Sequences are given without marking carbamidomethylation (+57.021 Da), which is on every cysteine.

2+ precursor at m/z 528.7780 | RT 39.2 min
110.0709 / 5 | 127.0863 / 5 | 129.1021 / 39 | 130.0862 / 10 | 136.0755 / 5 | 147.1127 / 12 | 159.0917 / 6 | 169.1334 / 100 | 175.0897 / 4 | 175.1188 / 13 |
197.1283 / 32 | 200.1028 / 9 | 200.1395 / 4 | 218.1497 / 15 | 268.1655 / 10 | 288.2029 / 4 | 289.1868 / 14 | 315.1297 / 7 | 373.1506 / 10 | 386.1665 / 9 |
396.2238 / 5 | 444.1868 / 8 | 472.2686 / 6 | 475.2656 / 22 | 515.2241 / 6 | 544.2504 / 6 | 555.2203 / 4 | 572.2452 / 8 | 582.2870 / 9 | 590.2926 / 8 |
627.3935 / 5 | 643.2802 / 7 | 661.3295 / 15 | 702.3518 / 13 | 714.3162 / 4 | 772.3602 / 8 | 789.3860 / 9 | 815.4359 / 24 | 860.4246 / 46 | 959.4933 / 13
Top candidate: PVAQADWAAK, 99%
Precursor mass error: +1.4 ppm
Matched intensity: 78%
Backbone bonds with an ion: 9 of 9
Protein: Myosin-11 (MYH11, P35749)
Position in protein: 24-33
Taxon: Homo sapiens
Measured neutral mass: 1055.541 Da
Stretches of unproven order: none
Annotation: 169.1334 [a2]; 860.4246 [y8]; 129.1021 [y1-18]; 197.1283 [b2]; 475.2656 [y4]; 661.3295 [y6]; 218.1497 [y2]; 289.1868 [y3]; 959.4933 [y9]; 147.1127 [y1]; 373.1506 [ADW internal]; 268.1655 [b3]; 130.0862 [y1-17]; 789.3860 [y7]; 200.1028 [AQ internal]; 386.1665 [AQAD internal]; 582.2870 [b6]; 444.1868 [ADWA internal]; 590.2926 [y5]; 772.3602 [y7-17]; 315.1297 [QAD internal]; 159.0917 [Imm-W]; 396.2238 [b4]; 200.1395 [y2-18]

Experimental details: The sample was obtained from Homo sapiens. Fragmentation: HCD.